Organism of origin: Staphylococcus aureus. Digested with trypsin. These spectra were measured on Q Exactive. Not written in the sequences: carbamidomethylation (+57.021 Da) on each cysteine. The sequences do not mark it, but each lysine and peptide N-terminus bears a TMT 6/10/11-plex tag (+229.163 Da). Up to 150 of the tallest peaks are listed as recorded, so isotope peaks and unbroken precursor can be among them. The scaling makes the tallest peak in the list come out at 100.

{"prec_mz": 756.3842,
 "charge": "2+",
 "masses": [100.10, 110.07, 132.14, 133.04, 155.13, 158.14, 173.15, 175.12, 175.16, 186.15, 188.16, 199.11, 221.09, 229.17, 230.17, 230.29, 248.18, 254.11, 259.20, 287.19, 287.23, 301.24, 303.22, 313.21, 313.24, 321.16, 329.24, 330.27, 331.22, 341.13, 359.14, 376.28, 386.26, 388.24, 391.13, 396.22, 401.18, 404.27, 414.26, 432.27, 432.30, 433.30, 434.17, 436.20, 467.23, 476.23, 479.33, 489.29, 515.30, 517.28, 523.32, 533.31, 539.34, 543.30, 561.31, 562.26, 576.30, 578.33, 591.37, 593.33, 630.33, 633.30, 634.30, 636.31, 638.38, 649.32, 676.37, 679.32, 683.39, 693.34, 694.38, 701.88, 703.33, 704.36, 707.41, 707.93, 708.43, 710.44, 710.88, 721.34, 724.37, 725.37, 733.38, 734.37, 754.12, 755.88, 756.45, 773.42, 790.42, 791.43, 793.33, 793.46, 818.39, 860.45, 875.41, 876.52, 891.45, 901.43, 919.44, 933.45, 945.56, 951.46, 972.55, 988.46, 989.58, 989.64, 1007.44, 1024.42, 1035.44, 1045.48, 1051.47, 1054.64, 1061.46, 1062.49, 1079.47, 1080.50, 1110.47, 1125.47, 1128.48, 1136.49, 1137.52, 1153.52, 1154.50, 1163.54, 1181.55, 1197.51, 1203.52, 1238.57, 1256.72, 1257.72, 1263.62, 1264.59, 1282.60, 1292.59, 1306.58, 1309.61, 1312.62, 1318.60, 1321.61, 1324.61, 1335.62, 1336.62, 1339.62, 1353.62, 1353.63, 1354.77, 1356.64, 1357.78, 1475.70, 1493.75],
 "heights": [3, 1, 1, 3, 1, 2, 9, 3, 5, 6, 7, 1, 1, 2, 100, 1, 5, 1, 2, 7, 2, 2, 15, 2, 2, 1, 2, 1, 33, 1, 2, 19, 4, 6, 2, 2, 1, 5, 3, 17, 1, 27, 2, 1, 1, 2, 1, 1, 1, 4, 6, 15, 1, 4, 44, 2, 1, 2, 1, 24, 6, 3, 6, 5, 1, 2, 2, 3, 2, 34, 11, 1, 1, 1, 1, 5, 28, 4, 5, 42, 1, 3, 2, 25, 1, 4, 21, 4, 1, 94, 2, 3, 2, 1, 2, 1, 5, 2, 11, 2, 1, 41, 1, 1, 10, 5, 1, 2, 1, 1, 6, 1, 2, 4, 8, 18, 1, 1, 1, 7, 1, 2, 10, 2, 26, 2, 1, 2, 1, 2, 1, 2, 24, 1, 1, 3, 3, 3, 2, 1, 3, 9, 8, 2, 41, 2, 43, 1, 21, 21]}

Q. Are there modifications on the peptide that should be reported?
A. None to report.

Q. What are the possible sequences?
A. TTECPTCGK (very strong)

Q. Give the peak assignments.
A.
* 133.04 = immonium C(cam)
* 199.11 = int. PT
* 230.17 = tag ion
* 303.22 = a1
* 331.22 = b1
* 341.13 = int. CPT-H2O
* 359.14 = int. CPT
* 376.28 = y1
* 391.13 = int. TEC
* 396.22 = y5++
* 404.27 = a2
* 414.26 = b2-H2O
* 432.27 = b2
* 433.30 = y2
* 467.23 = y6-H2O++
* 476.23 = y6++
* 533.31 = a3
* 543.30 = b3-H2O
* 561.31 = b3
* 576.30 = y3-NH3
* 593.33 = y3
* 676.37 = y4-H2O
* 693.34 = a4
* 694.38 = y4
* 703.33 = b4-H2O
* 721.34 = b4
* 773.42 = y5-H2O
* 791.43 = y5
* 818.39 = b5
* 891.45 = a6
* 901.43 = b6-H2O
* 919.44 = b6
* 933.45 = y6-H2O
* 951.46 = y6
* 1051.47 = a7
* 1061.46 = b7-H2O
* 1062.49 = y7-H2O
* 1079.47 = b7
* 1080.50 = y7
* 1136.49 = b8
* 1163.54 = y8-H2O
* 1181.55 = y8

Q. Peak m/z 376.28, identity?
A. m/z 376.28 is due to y1, that is, the last residue (K), charge 1+.